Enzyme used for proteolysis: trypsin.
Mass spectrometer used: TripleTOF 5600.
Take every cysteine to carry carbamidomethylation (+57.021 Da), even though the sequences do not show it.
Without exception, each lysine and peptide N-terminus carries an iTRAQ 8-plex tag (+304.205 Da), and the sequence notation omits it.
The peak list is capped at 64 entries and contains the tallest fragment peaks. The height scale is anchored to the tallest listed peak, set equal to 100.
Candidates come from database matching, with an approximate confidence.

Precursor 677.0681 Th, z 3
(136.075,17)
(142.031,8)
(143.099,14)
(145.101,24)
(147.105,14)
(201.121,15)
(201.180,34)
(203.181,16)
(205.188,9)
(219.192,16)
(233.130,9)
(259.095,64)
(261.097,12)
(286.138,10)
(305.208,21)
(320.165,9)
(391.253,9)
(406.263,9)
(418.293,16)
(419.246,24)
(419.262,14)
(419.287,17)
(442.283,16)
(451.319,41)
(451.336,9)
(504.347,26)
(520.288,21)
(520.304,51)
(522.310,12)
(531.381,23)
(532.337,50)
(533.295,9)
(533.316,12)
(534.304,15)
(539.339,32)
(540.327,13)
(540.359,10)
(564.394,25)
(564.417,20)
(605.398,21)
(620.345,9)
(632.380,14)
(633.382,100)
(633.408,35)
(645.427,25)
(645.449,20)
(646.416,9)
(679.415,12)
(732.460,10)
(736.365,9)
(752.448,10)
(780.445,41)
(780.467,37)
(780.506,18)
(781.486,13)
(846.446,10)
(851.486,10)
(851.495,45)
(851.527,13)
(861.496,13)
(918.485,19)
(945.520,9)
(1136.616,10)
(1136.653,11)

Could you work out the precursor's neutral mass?
From (m/z − 1.00728) × 3 we get 2028.182 Da.

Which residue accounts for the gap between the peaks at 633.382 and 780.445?
A residue mass of 147.068, that of phenylalanine (F), matches the observed gap of 147.063.

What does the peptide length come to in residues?
13 residues long.

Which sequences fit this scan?
TNIFAIGDITDIK
Match confidence: high

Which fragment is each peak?
633.382 b3
520.304 b2
851.495 b5
451.319 y1
780.445 b4
780.467 y4
564.394 y2
605.398 a3
533.316 y7++
1136.616 b8
286.138 int(IGD)
406.263 b1

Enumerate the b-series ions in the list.
b1, b2, b3, b4, b5 and b8.